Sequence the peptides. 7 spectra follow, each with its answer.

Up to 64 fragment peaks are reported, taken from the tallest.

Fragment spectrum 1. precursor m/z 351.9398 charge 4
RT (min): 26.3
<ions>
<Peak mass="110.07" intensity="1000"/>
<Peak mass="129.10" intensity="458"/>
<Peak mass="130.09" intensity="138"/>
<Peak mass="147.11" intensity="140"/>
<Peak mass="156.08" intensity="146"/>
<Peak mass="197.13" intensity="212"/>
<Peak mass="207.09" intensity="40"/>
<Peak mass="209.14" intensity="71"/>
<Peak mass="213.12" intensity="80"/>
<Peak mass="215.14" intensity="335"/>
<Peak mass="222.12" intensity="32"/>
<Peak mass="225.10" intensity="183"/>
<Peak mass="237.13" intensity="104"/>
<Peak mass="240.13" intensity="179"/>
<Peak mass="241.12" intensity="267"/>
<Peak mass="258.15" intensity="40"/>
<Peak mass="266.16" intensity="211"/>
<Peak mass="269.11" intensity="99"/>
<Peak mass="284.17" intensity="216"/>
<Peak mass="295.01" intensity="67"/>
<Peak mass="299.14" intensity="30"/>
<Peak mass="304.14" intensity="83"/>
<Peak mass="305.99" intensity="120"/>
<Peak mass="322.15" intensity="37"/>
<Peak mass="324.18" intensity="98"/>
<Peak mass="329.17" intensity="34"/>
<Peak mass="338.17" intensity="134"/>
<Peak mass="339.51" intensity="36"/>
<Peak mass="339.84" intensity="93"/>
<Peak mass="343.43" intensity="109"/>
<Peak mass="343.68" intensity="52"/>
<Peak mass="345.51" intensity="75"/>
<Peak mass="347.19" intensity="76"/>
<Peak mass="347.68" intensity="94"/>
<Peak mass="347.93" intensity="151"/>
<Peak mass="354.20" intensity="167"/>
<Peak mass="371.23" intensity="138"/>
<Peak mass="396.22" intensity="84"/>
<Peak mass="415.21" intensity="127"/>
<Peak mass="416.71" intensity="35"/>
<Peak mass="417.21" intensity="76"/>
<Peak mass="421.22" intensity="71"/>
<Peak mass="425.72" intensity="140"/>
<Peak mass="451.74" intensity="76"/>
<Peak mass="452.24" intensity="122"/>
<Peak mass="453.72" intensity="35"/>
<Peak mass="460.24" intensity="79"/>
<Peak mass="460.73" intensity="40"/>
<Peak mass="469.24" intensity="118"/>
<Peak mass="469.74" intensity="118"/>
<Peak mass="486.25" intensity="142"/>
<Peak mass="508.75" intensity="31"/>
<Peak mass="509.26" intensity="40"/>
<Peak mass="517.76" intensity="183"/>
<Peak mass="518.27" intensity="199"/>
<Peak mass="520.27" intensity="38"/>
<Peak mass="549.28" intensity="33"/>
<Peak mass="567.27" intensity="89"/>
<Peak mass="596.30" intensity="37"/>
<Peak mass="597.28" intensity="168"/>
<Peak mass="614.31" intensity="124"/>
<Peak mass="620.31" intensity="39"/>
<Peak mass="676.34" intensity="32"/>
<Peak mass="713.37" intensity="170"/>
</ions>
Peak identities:
110.07	H immonium
129.10	y1-H2O
241.12	b2-NH3
284.17	y2
266.16	y2-H2O
518.27	y9++ isotope
225.10	int SH
517.76	y9++
240.13	b2-H2O
713.37	y6
597.28	y5-NH3
354.20	b3-NH3
347.93	parent-NH3++++ isotope
486.25	y4
425.72	y7++
147.11	y1
130.09	y1-NH3
371.23	b3
338.17	b6-NH3++
415.21	y3
614.31	y5
469.24	y8++
237.13	int HV
269.11	int MH
347.68	parent-NH3++++
396.22	b7++
304.14	int PSH-H2O
451.74	b8-NH3++
417.21	y7-NH3++
345.51	y9+++
209.14	int HV-CO
421.22	int PSHV
207.09	int SH-H2O
258.15	b2
509.26	y9-NH3++
620.31	int PSHVQA
322.15	int PSH
549.28	int PSHVQ
508.75	y9-H2O++
299.14	y5-NH3++
Interpretation: KELPSHVQAMHK (99%)
Chemical formula: C61H101N19O17S
Protein's organism: Homo sapiens

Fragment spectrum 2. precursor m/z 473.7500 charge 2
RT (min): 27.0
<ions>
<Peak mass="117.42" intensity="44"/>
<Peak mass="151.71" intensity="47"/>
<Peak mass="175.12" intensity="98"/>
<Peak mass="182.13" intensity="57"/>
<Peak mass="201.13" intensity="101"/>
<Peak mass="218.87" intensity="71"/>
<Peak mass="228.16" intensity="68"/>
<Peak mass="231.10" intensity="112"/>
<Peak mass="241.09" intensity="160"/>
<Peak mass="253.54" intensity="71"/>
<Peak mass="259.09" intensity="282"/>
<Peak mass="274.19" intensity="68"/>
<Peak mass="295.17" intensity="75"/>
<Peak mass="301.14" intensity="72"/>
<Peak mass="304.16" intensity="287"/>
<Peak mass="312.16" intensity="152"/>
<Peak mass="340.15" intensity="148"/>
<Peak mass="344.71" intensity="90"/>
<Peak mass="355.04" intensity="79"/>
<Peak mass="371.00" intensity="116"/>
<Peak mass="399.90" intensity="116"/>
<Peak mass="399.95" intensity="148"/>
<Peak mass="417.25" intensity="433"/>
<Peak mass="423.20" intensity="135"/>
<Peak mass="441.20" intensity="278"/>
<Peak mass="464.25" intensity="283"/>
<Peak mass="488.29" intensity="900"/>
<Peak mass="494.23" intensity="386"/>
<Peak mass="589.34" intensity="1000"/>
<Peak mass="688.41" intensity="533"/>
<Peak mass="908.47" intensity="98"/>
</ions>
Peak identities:
589.34	y5
488.29	y4
688.41	y6
417.25	y3
304.16	y2
259.09	b2
441.20	b4-H2O
241.09	b2-H2O
340.15	b3-H2O
231.10	a2
201.13	int VT
175.12	y1
344.71	y6++
295.17	y5++
Interpretation: Q(deam)EVTAIER (99%)
Chemical formula: C39H67N11O16
Protein's organism: Homo sapiens

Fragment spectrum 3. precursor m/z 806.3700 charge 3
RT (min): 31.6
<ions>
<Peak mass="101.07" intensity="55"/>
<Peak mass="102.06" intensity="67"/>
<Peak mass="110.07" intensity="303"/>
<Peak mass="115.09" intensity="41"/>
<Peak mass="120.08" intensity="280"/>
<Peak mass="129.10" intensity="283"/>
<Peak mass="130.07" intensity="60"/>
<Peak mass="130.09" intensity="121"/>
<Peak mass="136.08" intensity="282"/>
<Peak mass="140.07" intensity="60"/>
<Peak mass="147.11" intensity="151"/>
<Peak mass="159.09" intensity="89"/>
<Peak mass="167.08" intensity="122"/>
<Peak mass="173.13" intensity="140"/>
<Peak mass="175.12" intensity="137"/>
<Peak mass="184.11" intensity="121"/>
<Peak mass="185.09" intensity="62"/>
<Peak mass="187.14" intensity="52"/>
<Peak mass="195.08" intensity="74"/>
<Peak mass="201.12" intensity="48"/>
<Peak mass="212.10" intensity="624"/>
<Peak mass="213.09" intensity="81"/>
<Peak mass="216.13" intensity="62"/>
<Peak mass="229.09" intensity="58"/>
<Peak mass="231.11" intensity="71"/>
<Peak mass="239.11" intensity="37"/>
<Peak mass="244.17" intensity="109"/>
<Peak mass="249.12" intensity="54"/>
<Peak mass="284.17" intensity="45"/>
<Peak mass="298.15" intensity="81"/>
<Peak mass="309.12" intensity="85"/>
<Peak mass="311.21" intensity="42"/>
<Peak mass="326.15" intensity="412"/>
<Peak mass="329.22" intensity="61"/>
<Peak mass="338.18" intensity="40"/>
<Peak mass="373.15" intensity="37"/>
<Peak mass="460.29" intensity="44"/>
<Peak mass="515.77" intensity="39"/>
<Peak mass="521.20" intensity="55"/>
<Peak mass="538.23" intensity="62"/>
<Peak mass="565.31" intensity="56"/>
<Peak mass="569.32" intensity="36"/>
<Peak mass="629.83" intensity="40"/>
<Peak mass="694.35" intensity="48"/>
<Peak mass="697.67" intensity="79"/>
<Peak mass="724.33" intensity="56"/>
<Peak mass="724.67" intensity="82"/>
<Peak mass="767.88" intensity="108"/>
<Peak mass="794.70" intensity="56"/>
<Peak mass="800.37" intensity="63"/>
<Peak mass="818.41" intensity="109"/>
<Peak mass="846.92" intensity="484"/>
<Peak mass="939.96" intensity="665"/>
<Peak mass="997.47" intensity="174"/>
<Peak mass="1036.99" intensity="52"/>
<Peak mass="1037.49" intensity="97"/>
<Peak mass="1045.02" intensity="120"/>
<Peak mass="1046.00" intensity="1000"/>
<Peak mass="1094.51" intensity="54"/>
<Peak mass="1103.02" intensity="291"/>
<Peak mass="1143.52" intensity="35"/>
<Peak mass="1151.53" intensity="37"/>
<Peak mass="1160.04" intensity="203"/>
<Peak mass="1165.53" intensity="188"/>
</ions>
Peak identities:
1046.00	y19++
939.96	y17++
212.10	b2
846.92	y16++
326.15	b3
1103.02	y20++
120.08	F immonium
1160.04	y21++
997.47	y18++
175.12	y1
167.08	int SP-H2O
184.11	a2
818.41	y15++
767.88	y14++
1037.49	y19-NH3++
159.09	W immonium
309.12	b3-NH3
298.15	a3
213.09	int PD
697.67	y19+++
195.08	b2-NH3
231.11	int TF-H2O
102.06	E immonium
800.37	parent-NH3+++
185.09	int SP
538.23	b5
229.09	int NN
565.31	y11++
521.20	b5-NH3
1094.51	y20-NH3++
249.12	int TF
1036.99	y19-H2O++
694.35	y13++
629.83	y12++
515.77	y10++
1151.53	y21-NH3++
569.32	y5-NH3
Interpretation: PNNPDWGTFEEVSGNVSPGTRR as its M+1 isotope (90%)
Chemical formula: C103H154N32O36
Protein's organism: Homo sapiens

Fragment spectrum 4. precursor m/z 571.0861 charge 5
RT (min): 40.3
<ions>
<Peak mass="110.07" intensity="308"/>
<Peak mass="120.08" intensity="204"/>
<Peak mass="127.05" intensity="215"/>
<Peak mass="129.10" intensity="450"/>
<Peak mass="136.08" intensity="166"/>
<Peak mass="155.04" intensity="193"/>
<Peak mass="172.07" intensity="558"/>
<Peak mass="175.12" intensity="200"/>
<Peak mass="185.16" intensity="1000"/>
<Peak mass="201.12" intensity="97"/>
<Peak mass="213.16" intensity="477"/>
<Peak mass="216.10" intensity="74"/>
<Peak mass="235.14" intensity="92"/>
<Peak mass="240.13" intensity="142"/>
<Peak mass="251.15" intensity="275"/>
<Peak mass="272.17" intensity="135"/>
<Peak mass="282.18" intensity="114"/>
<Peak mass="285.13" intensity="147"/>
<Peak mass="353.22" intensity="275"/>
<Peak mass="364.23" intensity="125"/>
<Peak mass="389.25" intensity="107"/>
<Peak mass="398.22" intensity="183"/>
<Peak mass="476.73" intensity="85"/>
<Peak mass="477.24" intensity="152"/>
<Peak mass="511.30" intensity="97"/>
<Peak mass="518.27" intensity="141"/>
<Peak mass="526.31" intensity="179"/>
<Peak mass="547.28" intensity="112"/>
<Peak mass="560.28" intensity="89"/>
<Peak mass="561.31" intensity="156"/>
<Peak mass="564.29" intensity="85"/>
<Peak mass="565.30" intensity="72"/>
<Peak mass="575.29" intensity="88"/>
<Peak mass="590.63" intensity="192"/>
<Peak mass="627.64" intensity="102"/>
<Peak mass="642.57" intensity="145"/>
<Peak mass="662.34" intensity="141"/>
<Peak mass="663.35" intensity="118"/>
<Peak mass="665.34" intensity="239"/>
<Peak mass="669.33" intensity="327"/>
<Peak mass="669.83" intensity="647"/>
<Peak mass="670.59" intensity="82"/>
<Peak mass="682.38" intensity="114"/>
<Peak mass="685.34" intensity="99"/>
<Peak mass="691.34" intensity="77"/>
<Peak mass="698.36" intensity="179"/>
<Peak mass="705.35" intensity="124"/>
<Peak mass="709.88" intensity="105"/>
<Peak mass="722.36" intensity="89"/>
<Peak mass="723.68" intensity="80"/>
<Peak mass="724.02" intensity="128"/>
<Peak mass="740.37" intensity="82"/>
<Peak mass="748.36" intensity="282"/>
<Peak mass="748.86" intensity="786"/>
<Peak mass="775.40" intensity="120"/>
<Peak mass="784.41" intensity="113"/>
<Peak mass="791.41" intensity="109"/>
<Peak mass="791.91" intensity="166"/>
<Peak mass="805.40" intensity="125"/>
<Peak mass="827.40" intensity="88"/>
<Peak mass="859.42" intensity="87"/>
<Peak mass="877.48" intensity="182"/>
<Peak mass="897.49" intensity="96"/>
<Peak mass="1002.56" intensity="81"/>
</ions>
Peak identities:
172.07	b2
110.07	H immonium
665.34	b6-NH3
120.08	F immonium
175.12	y1
155.04	b2-NH3
590.63	y15+++
398.22	int LHF
526.31	y4
698.36	y6
477.24	b9++
518.27	b5-NH3
724.02	y19+++ isotope
364.23	int LLH
389.25	y3
511.30	int LLHF
827.40	y7
723.68	y19+++
691.34	y18+++
Interpretation: GNLLHFPSSQGEEEKEKLEGDHTIR as its M+1 isotope (90%)
Chemical formula: C122H192N36O43
Protein's organism: Homo sapiens

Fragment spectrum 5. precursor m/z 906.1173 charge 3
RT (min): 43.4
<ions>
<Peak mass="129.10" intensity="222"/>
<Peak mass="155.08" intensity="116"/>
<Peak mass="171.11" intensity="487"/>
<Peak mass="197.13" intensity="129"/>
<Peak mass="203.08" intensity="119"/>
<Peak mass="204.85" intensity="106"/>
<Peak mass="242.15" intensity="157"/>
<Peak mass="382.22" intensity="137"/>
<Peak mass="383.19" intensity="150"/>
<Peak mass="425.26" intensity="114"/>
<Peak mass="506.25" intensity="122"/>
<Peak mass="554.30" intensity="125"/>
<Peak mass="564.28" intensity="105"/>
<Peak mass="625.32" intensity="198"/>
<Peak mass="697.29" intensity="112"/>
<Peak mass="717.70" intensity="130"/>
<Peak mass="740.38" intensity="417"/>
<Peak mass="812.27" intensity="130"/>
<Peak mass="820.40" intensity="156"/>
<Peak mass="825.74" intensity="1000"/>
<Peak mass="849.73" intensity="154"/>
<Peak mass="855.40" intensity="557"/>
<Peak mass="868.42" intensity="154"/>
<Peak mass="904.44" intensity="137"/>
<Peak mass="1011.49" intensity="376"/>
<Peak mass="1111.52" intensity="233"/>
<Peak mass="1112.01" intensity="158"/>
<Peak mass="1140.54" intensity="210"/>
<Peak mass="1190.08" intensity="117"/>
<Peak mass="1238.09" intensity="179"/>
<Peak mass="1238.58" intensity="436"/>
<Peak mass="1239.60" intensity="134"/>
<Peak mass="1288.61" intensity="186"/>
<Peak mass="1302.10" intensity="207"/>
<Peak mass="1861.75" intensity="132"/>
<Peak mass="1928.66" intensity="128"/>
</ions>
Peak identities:
855.40	y6
171.11	b2
1238.58	y21++ isotope
740.38	y5
1011.49	y8
1111.52	y18++
1140.54	y9
1302.10	y23++
1238.09	y21++
242.15	b3
868.42	y23+++
554.30	y4
506.25	y8++
425.26	y3
Interpretation: IGAPGVEEIKSNSFFEGVDWEHIR (90%)
Chemical formula: C123H182N32O38
Protein's organism: Homo sapiens

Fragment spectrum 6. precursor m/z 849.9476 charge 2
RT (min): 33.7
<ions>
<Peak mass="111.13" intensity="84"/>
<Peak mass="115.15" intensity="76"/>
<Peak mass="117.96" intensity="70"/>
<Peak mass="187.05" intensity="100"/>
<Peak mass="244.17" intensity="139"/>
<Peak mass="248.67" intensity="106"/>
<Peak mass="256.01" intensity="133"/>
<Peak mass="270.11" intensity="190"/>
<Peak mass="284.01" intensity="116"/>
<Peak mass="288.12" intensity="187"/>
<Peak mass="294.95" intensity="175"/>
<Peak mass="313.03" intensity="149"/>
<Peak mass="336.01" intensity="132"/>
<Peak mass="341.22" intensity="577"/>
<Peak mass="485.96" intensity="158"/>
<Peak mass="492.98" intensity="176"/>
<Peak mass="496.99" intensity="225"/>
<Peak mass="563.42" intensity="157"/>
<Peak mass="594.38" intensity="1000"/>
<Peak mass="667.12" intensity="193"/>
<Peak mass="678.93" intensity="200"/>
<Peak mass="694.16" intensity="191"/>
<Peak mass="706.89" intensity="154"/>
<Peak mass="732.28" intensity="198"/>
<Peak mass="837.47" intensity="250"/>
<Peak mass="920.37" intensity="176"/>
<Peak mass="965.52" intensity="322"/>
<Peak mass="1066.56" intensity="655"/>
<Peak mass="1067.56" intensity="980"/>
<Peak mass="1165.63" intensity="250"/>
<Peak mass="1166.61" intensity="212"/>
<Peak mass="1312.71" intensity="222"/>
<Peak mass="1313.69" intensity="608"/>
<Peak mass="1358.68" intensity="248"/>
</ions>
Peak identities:
594.38	y5
1066.56	y9
341.22	y3
965.52	y8
1165.63	y10
1358.68	b12
1312.71	y11
270.11	b3-H2O
288.12	b3
244.17	y2
Interpretation: GTQ(deam)VFVTEQNPRPPK (90%) / GTQVFVTEQN(deam)PRPPK (10%)
The doubt is over which residue is modified.
Chemical formula: C75H119N21O24
Protein's organism: Homo sapiens

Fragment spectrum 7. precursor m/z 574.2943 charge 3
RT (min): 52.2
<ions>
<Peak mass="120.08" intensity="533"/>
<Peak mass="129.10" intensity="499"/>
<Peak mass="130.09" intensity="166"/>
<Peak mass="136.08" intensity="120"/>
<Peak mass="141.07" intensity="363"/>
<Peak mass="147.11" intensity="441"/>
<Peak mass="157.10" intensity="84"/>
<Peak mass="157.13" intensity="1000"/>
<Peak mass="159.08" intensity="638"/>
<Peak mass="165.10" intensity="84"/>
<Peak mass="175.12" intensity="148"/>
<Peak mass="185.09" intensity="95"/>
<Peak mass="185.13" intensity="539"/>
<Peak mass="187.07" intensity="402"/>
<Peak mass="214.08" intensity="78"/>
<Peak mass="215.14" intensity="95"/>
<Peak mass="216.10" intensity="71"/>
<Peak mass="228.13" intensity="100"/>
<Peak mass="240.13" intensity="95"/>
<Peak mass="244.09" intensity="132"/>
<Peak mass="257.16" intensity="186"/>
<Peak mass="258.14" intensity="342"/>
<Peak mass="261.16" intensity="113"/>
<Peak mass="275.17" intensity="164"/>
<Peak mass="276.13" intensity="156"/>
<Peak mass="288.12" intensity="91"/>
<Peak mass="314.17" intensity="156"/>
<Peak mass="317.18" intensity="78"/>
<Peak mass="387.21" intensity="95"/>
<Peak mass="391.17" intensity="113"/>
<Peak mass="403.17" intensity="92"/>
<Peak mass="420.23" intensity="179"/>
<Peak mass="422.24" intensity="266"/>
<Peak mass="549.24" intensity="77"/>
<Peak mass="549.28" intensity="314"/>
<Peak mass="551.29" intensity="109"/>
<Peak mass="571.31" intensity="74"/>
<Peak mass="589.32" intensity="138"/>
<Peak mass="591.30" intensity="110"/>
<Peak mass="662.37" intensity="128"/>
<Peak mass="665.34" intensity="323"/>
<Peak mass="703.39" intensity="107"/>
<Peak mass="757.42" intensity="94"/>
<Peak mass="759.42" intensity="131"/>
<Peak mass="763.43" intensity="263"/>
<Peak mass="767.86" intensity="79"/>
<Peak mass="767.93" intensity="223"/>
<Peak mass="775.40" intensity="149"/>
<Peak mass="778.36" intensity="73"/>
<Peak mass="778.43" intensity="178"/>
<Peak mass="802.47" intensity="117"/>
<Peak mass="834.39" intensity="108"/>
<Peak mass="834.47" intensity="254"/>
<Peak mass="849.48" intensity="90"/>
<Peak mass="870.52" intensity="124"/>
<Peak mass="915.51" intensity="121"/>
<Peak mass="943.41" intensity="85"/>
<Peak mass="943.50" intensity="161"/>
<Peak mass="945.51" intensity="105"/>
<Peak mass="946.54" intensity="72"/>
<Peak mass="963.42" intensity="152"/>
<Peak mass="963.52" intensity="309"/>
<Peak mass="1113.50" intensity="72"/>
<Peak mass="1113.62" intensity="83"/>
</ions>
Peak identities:
159.08	a2
120.08	F immonium
129.10	y1-H2O
147.11	y1
187.07	b2
258.14	y2-NH3
422.24	y3
257.16	y2-H2O
130.09	y1-NH3
275.17	y2
551.29	y4
288.12	b3
Interpretation: GETFRPSPALNEFQK (99%)
Chemical formula: C77H117N21O24
Protein's organism: Homo sapiens

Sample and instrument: The specimen is from Homo sapiens. The proteins underwent trypsin digestion. The spectra were recorded with HCD fragmentation.